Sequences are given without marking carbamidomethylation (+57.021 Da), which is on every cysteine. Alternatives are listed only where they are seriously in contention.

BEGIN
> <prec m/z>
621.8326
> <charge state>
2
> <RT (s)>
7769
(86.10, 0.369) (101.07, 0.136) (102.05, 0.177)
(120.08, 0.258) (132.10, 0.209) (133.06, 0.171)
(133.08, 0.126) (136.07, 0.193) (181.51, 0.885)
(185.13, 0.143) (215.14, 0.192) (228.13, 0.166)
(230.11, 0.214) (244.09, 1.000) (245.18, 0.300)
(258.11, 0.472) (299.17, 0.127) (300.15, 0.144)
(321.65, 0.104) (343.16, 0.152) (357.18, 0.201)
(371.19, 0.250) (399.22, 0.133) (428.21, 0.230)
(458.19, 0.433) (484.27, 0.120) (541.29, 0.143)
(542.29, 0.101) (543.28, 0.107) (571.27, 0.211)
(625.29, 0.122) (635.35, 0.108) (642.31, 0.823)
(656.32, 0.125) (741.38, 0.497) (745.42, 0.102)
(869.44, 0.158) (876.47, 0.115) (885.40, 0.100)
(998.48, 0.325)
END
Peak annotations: 132.10 -> y1 +L, 245.18 -> y2 +L, 244.09 -> b2 +DQ, 343.16 -> b3 +V, 458.19 -> b4 +D, 571.27 -> b5 +I, 642.31 -> b6 +A, 741.38 -> b7 +V, 869.44 -> b8 +Q, 998.48 -> b9 +E, 484.27 -> y4-H2O, 625.29 -> b6-NH3, 543.28 -> a5, 185.13 -> int. IA, 228.13 -> int. QV, 230.11 -> int. QE-CO, 258.11 -> int. QE, 299.17 -> int. AVQ, 357.18 -> int. VQE, 371.19 -> int. QEL, 399.22 -> int. VDIA, 428.21 -> int. AVQE, 86.10 -> L/I immonium, 101.07 -> Q immonium, 102.05 -> E immonium
Putative peptide: DQVDIAVQELL 99%
Theoretical neutral mass: 1241.6503 Da
Mass error: +0.3 ppm
Explained intensity: 71%
Backbone bonds with an ion: 9 of 10
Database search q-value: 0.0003
Measured neutral mass: 1241.651 Da
Stretches of unproven order: D1-Q2

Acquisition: Species: Homo sapiens. Conditions of this sample: strain: HEK293T; material: cells; genotype: overexpression of FLAG-tagged LARS; extract: anti-FLAG affinity purification, in-gel digest of LARS band. The digest was prepared with trypsin. These spectra were measured on Orbitrap Eclipse.